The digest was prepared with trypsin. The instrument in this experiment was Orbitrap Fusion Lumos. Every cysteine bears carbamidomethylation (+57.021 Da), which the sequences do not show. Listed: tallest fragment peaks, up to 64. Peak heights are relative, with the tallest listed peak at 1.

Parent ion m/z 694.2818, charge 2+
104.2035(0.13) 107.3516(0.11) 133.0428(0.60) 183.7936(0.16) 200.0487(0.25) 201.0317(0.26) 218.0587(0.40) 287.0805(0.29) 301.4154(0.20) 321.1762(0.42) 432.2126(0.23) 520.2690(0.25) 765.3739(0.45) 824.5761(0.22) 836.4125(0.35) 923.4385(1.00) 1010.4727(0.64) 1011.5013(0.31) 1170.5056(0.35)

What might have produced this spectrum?
GCCSSASSAAQSSK
Confidence in the match: 99%

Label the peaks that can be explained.
Imm-C(cam): 133.0428
b2-H2O: 200.0487
b2: 218.0587
y3: 321.1762
y4-NH3: 432.2126
y5: 520.2690
y8: 765.3739
y9: 836.4125
y10: 923.4385
y11: 1010.4727
y12: 1170.5056

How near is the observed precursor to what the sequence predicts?
Expected m/z 694.2825; deviation -1.0 ppm.

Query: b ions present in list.
b2.

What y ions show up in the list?
y3, y5, y8, y9, y10, y11 and y12.